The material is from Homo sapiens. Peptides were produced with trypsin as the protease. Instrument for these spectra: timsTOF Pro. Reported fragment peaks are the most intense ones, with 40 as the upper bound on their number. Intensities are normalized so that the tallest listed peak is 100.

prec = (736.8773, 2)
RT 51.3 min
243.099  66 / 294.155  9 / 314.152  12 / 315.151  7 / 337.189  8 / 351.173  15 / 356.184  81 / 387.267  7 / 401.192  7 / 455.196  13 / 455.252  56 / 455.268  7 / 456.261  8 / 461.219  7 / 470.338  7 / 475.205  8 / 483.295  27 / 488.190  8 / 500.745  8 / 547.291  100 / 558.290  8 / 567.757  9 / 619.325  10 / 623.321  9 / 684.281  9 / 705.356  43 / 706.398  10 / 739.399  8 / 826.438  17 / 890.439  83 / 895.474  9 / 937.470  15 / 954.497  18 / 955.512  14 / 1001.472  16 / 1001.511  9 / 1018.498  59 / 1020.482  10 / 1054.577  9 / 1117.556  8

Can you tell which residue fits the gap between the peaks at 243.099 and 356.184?
The spacing comes out at 113.085. That corresponds to leucine or isoleucine (L/I), residue mass 113.084.

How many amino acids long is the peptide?
14 residues.

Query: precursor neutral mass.
1471.740 Da [(m/z − 1.00728) × 2].

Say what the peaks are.
y5 547.291, y9 890.439, b3 356.184, b2 243.099, y10 1018.498, b4 455.252, y7 705.356, y5-CH4SO 483.295, y10-CH4SO 954.497, y9-CH4SO 826.438, y10-NH3 1001.472, y3 351.173, y10-H2O^2 500.745, y11 1117.556

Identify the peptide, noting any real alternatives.
[Acetyl]-AELVQGQSAPVGM[Oxidation]K, very strong, 99%

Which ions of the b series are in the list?
b2, b3 and b4.